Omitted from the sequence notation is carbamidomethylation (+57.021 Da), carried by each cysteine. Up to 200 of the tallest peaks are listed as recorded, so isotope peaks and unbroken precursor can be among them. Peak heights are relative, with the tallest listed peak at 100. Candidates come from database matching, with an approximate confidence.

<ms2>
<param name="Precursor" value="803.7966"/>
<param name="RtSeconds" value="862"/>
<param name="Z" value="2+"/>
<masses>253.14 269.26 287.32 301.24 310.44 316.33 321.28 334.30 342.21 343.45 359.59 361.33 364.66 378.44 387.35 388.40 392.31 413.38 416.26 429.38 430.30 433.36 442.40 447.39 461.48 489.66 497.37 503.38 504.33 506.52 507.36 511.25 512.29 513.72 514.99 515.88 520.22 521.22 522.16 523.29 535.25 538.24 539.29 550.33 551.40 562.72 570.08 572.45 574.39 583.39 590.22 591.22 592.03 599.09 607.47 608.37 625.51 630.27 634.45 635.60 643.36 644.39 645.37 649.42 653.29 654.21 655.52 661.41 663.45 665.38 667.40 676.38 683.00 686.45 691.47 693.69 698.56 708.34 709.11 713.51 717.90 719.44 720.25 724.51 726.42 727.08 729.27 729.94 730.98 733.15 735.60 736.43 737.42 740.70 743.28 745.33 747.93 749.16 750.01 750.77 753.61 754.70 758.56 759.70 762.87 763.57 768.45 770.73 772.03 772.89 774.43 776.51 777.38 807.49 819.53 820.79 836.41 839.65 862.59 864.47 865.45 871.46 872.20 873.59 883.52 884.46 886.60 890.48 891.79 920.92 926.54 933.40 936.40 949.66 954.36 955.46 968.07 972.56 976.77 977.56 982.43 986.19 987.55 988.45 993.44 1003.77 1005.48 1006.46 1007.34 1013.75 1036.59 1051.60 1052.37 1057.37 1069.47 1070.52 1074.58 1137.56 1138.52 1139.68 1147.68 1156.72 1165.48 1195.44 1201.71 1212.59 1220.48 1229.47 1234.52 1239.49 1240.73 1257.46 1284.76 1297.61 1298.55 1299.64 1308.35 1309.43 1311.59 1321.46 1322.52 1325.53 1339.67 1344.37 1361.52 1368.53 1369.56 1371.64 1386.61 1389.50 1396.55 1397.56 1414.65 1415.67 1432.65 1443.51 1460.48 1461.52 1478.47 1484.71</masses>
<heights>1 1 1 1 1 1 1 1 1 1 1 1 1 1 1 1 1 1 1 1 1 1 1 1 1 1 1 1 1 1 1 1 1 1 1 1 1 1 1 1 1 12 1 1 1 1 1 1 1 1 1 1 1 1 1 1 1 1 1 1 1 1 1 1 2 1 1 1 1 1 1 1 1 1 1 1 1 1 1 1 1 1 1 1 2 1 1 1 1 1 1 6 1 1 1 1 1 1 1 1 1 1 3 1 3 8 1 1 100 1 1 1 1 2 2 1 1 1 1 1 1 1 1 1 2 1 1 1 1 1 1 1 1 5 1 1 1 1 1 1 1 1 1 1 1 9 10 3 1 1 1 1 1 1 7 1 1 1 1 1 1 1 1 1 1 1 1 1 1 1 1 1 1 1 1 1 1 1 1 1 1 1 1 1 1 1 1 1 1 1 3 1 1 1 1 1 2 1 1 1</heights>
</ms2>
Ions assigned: y4 at 538.24 | b6 at 736.43 | b9 at 1069.47 | b12 at 1460.48 | y4 iso1 at 539.29 | b6 iso1 at 737.42 | b9 iso1 at 1070.52 | b12 iso1 at 1461.52
Match: RETYGEM(ox)ADCCAK (90%)
Calculated mass: 1605.6222 Da
Backbone bonds with an ion: 3 of 12

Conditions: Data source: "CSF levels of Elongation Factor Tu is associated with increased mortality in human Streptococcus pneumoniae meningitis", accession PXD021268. Material from Homo sapiens was analysed. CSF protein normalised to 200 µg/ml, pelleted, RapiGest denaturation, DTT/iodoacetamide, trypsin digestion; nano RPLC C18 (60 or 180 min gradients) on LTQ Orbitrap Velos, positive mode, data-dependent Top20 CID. The protease here was trypsin. Fragmentation by CID. Expect fragment mass errors of up to 0.5 m/z.